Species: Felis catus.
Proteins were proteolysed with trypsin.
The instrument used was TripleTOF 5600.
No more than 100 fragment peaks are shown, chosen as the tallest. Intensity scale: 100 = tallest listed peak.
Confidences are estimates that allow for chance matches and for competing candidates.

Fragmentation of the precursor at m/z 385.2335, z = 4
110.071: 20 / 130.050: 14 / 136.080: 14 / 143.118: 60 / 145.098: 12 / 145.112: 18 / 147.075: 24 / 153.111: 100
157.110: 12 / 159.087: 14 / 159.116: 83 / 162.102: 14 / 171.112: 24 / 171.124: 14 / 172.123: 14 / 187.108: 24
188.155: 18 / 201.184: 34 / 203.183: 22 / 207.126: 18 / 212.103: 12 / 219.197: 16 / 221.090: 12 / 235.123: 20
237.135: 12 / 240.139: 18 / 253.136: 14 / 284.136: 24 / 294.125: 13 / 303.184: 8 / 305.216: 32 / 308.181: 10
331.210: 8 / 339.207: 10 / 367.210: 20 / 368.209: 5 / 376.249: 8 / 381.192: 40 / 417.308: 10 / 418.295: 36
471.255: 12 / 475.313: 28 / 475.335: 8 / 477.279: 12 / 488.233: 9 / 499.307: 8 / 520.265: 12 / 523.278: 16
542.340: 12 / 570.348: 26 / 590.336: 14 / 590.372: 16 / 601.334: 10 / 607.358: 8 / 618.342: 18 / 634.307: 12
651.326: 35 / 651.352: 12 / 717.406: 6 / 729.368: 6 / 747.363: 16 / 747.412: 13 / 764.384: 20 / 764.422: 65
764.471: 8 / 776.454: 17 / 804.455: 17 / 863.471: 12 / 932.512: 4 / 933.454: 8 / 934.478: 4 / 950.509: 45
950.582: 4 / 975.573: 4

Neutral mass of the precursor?
1536.905 Da, obtained as 4 × (m/z − 1.00728).

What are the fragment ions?
110.071	immonium H
130.050	y1-NH3
147.075	y1
284.136	y2
381.192	y3
418.295	b1
475.313	b2
520.265	y4-NH3
570.348	b8-H2O 2+
634.307	y5-NH3
651.326	y5
764.422	y6
863.471	y7
932.512	y8-H2O
950.509	y8

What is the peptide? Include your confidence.
1. [+304.2054]-LGISVLNRPHQ (99%)

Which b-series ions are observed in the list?
b1 and b2.

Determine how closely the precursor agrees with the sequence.
The computed m/z is 385.2334; the error is therefore +0.4 ppm.